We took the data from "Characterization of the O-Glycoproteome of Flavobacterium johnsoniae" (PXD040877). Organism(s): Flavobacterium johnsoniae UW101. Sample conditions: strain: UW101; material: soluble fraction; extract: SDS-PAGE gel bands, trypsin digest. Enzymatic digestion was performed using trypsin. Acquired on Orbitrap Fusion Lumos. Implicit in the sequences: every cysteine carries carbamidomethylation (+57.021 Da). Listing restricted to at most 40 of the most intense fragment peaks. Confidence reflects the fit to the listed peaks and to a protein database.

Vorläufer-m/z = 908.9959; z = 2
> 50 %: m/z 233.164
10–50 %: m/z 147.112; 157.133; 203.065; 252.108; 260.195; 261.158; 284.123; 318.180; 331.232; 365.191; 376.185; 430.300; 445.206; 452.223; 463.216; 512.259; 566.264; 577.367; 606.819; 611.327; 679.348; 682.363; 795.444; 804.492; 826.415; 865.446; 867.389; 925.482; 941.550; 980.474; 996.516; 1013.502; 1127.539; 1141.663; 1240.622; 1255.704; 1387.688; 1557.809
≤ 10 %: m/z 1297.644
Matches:
1) FLDSVNSLHNIFVAIK 99%
Molecular formula: C85H133N21O23 | Monoisotopic mass: 1815.9883 Da | Precursor error: -6.1 ppm | Species: Flavobacterium johnsoniae | Observed mass: 1815.977 Da | Order taken from the database: F1-L2, S7-L8
Identified fragments: 147.112 y1; 203.065 int. DS; 233.164 a2; 252.108 int. HN; 260.195 y2; 261.158 b2; 318.180 int. FVA; 331.232 y3; 365.191 int. LHN; 376.185 b3; 430.300 y4; 445.206 b4-H2O; 452.223 int. NSLH; 463.216 b4; 512.259 int. HNIF; 577.367 y5; 804.492 y7; 941.550 y8; 1013.502 b9; 1127.539 b10; 1141.663 y10; 1240.622 b11; 1255.704 y11; 1387.688 b12; 1557.809 b14